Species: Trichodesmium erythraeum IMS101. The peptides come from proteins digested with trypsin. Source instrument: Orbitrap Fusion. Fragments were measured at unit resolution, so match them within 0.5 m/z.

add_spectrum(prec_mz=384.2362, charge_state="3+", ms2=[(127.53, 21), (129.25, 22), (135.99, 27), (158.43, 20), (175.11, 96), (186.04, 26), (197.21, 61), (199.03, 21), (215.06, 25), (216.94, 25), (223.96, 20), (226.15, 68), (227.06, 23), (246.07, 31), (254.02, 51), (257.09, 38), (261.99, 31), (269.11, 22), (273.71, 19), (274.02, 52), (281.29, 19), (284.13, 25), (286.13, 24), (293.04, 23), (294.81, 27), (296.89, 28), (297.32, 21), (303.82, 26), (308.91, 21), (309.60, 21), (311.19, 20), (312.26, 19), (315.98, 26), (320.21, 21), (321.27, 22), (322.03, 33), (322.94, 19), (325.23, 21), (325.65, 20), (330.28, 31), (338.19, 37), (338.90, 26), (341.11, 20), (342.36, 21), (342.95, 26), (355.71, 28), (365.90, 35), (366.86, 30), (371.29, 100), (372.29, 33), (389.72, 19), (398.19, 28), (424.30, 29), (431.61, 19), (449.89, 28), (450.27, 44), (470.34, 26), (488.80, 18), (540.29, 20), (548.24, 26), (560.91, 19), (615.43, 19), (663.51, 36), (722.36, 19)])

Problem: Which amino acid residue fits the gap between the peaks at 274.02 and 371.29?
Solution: The step is 97.27; proline (P) has residue mass 97.05 and matches it.

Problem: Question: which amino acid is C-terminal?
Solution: Arginine, R.

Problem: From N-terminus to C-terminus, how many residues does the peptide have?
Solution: Its length is 10 residues.

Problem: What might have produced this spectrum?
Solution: ELNKPVVPVR - confident, 98%

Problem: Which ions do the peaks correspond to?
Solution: 371.29 y3, 175.11 y1, 274.02 y2, 372.29 y3 isotope, 470.34 y4, 215.06 a2, 488.80 b9 2+

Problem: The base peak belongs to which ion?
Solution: m/z 371.29 corresponds to y3, i.e. the last 3 residues (PVR), charge 1+.

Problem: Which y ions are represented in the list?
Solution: y1, y2, y3 and y4.